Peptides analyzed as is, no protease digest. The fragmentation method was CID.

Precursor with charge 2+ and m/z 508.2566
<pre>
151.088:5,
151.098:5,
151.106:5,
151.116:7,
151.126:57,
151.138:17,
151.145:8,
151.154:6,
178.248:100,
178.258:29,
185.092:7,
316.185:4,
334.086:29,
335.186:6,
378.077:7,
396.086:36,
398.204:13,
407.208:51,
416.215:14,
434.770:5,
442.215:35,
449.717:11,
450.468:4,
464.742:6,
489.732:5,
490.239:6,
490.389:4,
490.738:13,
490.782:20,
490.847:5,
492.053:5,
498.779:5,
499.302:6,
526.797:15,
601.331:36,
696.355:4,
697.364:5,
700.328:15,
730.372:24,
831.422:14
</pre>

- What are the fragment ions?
  b2 at 185.092, y3 at 316.185, y7-H2O²⁺ at 407.208, y7²⁺ at 416.215, b8²⁺ at 449.717, y8²⁺ at 464.742, y5 at 601.331, b6 at 700.328, y6 at 730.372, y7 at 831.422

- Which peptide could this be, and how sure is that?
  1) SPTEERPTV	99%

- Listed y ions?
  y3, y5, y6, y7 and y8.

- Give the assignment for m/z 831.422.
  The annotation at m/z 831.422 is y7, which stands for the last 7 residues (TEERPTV), charge 1+.

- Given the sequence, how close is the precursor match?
  The deviation from the calculated m/z of 508.2564 is +0.5 ppm.